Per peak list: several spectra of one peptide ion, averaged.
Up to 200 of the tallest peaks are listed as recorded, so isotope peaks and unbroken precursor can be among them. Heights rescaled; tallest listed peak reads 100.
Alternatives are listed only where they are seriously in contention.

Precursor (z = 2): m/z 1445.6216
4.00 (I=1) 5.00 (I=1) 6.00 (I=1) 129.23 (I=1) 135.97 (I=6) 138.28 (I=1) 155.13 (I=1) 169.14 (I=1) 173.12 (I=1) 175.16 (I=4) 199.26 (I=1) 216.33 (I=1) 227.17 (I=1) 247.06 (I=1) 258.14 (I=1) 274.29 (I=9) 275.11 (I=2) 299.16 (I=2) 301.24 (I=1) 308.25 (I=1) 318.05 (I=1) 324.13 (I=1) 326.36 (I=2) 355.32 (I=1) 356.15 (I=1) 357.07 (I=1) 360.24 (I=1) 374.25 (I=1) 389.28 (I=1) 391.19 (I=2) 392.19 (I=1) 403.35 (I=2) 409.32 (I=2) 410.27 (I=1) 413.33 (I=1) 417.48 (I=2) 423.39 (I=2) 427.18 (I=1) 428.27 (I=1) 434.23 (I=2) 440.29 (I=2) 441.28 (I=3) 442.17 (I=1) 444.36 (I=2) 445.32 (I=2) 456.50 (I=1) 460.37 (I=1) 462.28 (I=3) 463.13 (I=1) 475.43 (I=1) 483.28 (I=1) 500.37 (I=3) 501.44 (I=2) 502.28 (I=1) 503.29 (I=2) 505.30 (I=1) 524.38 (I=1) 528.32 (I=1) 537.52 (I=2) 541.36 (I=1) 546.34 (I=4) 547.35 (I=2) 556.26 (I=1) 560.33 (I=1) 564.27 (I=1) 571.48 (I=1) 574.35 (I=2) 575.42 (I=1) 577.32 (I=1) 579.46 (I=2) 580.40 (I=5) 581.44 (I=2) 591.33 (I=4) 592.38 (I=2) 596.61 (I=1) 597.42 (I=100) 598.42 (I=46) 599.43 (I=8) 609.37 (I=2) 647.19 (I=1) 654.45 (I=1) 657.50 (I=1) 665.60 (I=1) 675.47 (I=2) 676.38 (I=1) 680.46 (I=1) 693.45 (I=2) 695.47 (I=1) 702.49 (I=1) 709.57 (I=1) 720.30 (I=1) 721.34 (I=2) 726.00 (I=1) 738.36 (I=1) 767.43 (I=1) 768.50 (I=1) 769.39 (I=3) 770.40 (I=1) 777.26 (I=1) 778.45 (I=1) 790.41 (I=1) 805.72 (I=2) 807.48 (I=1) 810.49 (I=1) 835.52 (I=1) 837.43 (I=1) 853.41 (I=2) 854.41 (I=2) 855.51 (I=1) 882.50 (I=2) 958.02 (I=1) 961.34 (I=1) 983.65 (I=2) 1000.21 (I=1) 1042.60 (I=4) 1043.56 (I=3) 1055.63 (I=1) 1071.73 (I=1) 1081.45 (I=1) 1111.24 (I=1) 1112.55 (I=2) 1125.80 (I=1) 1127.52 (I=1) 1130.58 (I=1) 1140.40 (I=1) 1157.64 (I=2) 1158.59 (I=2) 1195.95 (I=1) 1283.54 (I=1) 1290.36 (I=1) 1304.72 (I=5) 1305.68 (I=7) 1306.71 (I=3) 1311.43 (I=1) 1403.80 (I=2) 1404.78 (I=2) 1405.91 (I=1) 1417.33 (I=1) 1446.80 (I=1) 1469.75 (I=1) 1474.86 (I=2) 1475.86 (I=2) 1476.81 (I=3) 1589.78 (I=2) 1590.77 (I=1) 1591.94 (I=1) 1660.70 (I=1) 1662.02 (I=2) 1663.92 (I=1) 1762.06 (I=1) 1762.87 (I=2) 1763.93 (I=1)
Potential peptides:
1) SGYTAEEDFETADAVFDC[+57.0215]IGDPPEVR	99%
Modified residues: carbamidomethylation on C18
Elemental formula: C124H180N30O48S
Calculated mass: 2889.2287 Da
Matched intensity: 51%
Order not fixed by the main ion series: S1-A14, G20-D21, P23-E24
Annotated peaks:
m/z 175.16: y1 +R
m/z 274.29: y2 +V
m/z 500.37: y4 +PE
m/z 597.42: y5 +P
m/z 769.39: y7 +GD
m/z 882.50: y8 +I
m/z 1042.60: y9 +C[+57.0215]
m/z 1157.64: y10 +D
m/z 1304.72: y11 +F
m/z 1403.80: y12 +V
m/z 579.46: y5-18
m/z 580.40: y5-17
m/z 462.28: b5-18
m/z 591.33: b6-18
m/z 721.34: b7-17
m/z 463.13: b5-18 M+1
m/z 598.42: y5 M+1
m/z 770.40: y7 M+1
m/z 1043.56: y9 M+1
m/z 1158.59: y10 M+1
m/z 1404.78: y12 M+1

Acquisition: The sample was sourced from Zea mays. Frag. method: HCD. Low-resolution MS/MS; allow 0.5 m/z on fragment masses.